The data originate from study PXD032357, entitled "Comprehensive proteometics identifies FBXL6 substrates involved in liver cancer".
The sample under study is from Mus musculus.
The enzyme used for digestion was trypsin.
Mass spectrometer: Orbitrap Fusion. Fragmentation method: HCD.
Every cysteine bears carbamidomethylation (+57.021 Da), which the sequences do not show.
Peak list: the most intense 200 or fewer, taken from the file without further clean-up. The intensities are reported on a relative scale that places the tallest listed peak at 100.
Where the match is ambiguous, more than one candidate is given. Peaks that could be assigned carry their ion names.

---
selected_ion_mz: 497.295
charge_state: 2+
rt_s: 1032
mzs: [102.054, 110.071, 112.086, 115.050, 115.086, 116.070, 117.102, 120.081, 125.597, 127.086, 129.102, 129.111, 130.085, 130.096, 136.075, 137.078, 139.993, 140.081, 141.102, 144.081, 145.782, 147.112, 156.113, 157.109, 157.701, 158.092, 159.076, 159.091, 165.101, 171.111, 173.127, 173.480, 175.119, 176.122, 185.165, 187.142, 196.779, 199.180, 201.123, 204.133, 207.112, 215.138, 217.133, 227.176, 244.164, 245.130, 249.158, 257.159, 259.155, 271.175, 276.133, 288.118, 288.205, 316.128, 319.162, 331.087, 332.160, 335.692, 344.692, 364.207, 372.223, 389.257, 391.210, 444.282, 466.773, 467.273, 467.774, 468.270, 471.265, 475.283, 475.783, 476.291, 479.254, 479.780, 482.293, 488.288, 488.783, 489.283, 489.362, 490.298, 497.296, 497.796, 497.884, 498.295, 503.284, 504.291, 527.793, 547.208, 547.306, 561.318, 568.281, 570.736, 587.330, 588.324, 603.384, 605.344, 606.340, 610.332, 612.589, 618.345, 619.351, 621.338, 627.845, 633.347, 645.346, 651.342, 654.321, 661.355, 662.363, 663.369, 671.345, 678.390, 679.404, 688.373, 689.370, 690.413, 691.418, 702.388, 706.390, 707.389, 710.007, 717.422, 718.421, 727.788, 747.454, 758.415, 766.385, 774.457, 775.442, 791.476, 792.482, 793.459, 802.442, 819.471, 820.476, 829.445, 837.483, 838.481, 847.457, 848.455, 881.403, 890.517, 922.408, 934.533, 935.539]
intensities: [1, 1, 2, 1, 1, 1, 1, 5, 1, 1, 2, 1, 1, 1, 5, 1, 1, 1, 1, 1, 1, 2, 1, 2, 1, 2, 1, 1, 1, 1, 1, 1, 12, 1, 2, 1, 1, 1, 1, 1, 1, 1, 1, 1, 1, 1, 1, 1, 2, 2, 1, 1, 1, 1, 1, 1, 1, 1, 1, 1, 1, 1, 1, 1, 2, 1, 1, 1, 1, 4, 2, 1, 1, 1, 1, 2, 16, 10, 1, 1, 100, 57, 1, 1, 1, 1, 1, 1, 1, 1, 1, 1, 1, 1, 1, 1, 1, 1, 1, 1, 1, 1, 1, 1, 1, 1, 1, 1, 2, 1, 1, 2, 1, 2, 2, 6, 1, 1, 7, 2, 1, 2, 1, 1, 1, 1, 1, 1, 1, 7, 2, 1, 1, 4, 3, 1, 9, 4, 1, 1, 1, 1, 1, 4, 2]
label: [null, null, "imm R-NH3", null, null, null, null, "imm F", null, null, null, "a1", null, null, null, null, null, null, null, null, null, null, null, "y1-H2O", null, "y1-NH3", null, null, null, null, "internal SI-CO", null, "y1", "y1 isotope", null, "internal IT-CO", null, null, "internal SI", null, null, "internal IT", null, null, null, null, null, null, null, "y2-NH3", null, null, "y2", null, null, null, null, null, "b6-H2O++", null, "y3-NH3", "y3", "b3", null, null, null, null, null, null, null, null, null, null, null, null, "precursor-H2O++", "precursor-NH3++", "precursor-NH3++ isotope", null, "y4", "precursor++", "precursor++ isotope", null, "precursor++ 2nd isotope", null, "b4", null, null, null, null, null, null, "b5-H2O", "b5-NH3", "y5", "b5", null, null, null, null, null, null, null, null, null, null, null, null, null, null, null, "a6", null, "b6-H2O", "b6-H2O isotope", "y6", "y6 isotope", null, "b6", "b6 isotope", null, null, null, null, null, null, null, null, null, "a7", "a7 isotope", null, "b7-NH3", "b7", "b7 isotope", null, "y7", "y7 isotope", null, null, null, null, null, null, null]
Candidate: RFSITTLR (0.50); alternatively RFSLTTLR (0.50)
I/L variants: identical fragment masses.
Precursor neutral mass: 992.575 Da